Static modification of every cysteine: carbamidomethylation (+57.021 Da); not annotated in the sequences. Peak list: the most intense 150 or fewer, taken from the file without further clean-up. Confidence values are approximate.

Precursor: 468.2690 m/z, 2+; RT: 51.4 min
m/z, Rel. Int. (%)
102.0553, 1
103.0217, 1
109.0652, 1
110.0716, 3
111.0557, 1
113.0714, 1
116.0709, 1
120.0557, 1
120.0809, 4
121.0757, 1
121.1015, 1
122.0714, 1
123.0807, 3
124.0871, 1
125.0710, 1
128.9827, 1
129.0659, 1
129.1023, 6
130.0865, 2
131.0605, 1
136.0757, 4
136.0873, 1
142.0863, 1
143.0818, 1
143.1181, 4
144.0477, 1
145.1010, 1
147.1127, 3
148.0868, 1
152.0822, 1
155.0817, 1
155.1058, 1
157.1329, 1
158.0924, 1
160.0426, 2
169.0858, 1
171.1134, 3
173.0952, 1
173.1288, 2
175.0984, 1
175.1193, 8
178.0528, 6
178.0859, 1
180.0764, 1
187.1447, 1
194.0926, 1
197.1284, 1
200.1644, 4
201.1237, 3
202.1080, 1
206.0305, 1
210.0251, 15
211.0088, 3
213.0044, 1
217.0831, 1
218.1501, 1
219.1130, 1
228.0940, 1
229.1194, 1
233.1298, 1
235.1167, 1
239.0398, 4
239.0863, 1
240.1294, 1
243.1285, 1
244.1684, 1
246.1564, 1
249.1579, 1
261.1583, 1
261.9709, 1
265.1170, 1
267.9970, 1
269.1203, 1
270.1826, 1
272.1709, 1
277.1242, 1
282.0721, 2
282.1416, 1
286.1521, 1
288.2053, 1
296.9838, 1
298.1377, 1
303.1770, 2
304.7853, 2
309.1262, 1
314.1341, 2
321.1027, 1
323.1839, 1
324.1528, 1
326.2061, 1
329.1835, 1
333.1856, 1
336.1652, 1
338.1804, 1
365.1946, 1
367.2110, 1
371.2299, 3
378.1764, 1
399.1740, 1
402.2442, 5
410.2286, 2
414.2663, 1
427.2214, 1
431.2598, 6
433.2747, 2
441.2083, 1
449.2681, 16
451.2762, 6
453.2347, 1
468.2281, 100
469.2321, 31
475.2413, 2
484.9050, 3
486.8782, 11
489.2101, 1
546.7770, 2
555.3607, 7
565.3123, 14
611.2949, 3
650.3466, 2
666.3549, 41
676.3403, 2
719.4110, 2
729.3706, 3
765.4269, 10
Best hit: GLVTYVGAR (99%)
Modified residues: none | Calculated mass: 934.5236 Da | Precursor error: -0.2 ppm | Share of listed intensity explained: 23% | Cleavages seen: 7 of 8 | Measured neutral mass: 934.523 Da
Matched peaks: 136.08 Imm-Y, 143.12 a2, 158.09 y1-NH3, 171.11 b2, 175.12 y1, 246.16 y2, 270.18 b3, 286.15 y3-NH3, 303.18 y3, 371.23 b4, 402.24 y4, 565.31 y5, 666.35 y6, 765.43 y7

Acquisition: This one is from Chlamydomonas reinhardtii. Experimental condition: material: isolated lipid droplets; treatment: nitrogen starvation; genotype: abhd1-2 knockout. The digestion used trypsin. MS instrument: Q Exactive HF.